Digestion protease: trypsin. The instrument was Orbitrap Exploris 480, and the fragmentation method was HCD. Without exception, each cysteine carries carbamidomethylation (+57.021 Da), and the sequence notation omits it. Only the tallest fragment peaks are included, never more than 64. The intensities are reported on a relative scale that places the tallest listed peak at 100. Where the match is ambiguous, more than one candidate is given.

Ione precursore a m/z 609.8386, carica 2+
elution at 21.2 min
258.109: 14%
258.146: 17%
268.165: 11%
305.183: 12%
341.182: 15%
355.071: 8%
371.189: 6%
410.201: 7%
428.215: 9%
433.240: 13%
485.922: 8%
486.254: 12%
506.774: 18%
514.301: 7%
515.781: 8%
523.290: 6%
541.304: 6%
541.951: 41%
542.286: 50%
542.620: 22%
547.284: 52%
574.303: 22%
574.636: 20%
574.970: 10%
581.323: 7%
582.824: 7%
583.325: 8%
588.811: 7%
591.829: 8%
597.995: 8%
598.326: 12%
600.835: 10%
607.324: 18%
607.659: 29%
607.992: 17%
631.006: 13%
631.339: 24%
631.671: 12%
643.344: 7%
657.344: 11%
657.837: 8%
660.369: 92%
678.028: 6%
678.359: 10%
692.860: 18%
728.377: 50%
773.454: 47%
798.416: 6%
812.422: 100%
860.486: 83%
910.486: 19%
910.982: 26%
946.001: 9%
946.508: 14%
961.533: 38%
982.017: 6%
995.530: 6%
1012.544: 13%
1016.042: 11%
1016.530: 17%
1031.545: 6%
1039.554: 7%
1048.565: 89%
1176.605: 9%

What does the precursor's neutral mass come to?
That works out to 1217.663 Da: (m/z − 1.00728) × 2.

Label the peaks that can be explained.
305.18 [y3], 433.24 [y4], 547.28 [y5], 660.37 [y6], 773.45 [y7], 860.49 [y8], 961.53 [y9], 1048.57 [y10], 581.32 [y11(2+)], 258.15 [b3], 643.34 [y6-NH3], 1031.55 [y10-NH3], 515.78 [y10-H2O(2+)], 341.18 [b4-H2O], 428.22 [b5-H2O], 541.30 [b6-H2O], 600.84 [precursor-H2O(2+)]

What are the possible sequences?
* GISTSILNQASK 0.99

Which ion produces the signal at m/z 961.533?
The m/z 961.533 peak is y9, meaning the last 9 residues (TSILNQASK), charge 1+.

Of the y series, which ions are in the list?
y3, y4, y5, y6, y7, y8, y9, y10 and y11.

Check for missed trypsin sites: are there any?
It has none.

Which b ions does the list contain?
b3.